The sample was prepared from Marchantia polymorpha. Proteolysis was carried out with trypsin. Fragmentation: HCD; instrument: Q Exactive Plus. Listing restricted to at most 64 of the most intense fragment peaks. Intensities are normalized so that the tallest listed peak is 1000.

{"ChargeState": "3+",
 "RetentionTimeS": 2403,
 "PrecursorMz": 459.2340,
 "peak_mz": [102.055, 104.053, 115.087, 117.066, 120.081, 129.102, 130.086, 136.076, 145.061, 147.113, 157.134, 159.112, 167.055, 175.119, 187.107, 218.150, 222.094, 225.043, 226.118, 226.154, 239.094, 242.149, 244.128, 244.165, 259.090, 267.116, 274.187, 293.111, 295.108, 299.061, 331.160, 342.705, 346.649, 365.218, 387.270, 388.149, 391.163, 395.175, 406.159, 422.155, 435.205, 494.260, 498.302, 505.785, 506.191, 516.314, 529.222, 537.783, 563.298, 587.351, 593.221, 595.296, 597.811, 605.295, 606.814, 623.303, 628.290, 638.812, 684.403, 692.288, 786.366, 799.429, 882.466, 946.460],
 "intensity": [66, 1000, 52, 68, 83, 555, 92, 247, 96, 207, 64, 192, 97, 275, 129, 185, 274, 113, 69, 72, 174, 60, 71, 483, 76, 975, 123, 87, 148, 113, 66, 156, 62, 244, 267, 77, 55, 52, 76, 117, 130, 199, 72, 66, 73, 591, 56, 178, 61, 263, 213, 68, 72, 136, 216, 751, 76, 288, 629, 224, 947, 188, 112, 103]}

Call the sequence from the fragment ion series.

Precursor m/z = 459.2340, charge = 3+, neutral mass = 1374.680 Da.

y ladder as read from the C-terminus, with water plus a proton (19.018) as the base:
y1 175.119: +156.101 = R
y2 274.187: +99.068 = V
y3 387.270: +113.083 = L/I
y4 516.314: +129.044 = E
y5 587.351: +71.037 = A
y6 684.403: +97.052 = P
y7 799.429: +115.026 = D
y8 946.460: +147.031 = M(+15.99)
Going from the last y ion to the whole peptide (MH+): 429.23 = an unread stretch

Beginning at a proton (1.007), read the b ions from the N-terminus:
b2 187.107: +186.100 = perhaps S + V (order unknown)
b 692.288: +505.181 = an unread stretch

Across the two ladders, b 187.107 to the complement of y 946.460: 243.13 = perhaps D + K, or R + S (order unknown)

Partial sequence: <186.100><243.13>M(+15.99)DPAELVR. Any L could be I.

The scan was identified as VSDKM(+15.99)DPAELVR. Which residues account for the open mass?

186.100 = VS (calculated 186.100)
243.13 = DK (calculated 243.122)
The whole peptide comes to 1374.681 Da, against 1374.680 measured.

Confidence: 0.99
Ion assignments: {"immonium E": 102.055, "immonium M": 104.053, "a2": 159.112, "y1": 175.119, "b2": 187.107, "y2": 274.187, "internal-SDK": 331.160, "y6^2": 342.705, "b6^2": 346.649, "y3": 387.270, "internal-DKM(+15.99)": 391.163, "b7^2": 395.175, "y4-H2O": 498.302, "y9-CH4SO^2": 505.785, "internal-DKM(+15.99)D": 506.191, "y4": 516.314, "y9^2": 537.783, "y10-CH4SO^2": 563.298, "y5": 587.351, "y10^2": 595.296, "y11-CH4SO^2": 606.814, "b6-CH4SO": 628.290, "y11^2": 638.812, "y6": 684.403, "b6": 692.288, "y7": 799.429, "y8-CH4SO": 882.466, "y8": 946.460}
Probable second peptide in the scan: MYEEFAK, charge 2, m/z 459.21; its peaks: y1 147.113, y2 218.150, b2 295.108, y3 365.218, y4 494.260, y5 623.303, y6 786.366